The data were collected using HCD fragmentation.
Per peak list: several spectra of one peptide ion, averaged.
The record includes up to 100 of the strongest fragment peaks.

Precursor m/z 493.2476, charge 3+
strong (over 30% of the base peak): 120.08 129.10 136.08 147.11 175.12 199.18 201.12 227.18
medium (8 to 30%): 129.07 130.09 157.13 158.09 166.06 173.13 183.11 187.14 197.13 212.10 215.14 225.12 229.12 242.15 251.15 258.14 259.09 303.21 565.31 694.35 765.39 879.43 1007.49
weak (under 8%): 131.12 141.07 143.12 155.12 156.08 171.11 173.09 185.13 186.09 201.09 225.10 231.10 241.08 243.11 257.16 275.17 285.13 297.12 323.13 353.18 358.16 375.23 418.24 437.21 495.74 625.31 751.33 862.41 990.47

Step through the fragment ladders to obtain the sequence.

With m/z 493.2476 and charge 3+, the precursor has a neutral mass of 1476.721 Da.

The y-ion series, read from the C-terminus, with a start of 19.018 (water plus a proton):
y1 147.11: +128.09 = K
y2 303.21: +156.10 = R
y3 418.24: +115.03 = D
y4 565.31: +147.07 = F
y5 694.35: +129.04 = E
y6 765.39: +71.04 = A
y7 879.43: +114.04 = N
y8 1007.49: +128.06 = Q
From the final y ion to the full peptide (MH+): 470.24 = a gap, left open

b ladder (N-terminus first), start = proton (1.007):
b2 229.12: +228.11 = tentatively D + L/I, or E + V, or M + P, order unknown
b3 358.16: +129.04 = E

Joining the ladders at b 358.16 and y 1007.49: 113.09 = L/I

From these steps alone: [228.11 Da]ELQNAEFDRK. L = Leu or Ile.

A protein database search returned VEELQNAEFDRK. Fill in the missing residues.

Gap 228.11 -> VE (228.111)
Calculated mass 1476.721 Da; observed 1476.721 Da.

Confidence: 99%
Ion assignments:
* 120.08 = immonium F
* 129.10 = y1-H2O
* 130.09 = y1-NH3
* 147.11 = y1
* 201.12 = a2
* 229.12 = b2
* 303.21 = y2
* 358.16 = b3
* 418.24 = y3
* 495.74 = y8-NH3(2+)
* 565.31 = y4
* 625.31 = y10(2+)
* 694.35 = y5
* 765.39 = y6
* 862.41 = y7-NH3
* 879.43 = y7
* 990.47 = y8-NH3
* 1007.49 = y8